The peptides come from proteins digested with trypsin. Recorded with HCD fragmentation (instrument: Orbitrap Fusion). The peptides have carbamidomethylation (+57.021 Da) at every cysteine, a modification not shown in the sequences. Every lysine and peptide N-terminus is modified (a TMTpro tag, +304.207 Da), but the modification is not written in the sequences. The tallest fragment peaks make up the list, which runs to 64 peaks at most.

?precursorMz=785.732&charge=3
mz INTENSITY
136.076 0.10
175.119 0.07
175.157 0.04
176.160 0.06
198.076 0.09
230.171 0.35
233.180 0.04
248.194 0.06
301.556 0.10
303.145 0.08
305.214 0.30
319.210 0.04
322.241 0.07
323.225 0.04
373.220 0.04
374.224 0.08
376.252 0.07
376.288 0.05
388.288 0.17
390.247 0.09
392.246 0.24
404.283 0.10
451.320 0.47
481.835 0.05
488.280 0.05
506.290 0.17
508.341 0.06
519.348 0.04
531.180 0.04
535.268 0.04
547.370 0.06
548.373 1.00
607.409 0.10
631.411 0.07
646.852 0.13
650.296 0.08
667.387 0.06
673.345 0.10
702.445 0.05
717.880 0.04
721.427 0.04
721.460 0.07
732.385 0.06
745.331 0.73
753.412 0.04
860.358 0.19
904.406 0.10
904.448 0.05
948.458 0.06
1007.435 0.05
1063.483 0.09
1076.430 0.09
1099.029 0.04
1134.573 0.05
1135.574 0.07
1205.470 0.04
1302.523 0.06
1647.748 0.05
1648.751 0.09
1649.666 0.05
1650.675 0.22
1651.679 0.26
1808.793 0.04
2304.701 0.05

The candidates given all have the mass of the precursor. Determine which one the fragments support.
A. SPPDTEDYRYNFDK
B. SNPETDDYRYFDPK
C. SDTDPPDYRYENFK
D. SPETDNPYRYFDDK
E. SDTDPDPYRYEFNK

SNPETDDYRYFDPK, option B.

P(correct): 99%
What each peak is: 451.320 -> y1 +K | 548.373 -> y2 +P | 646.852 -> y7++ | 392.246 -> b1 +S | 506.290 -> b2 +N | 732.385 -> b4 +PE | 948.458 -> b6 +TD | 1063.483 -> b7 +D | 904.406 -> b12++ | 488.280 -> b2-H2O | 136.076 -> Imm-Y | 305.214 -> intact tag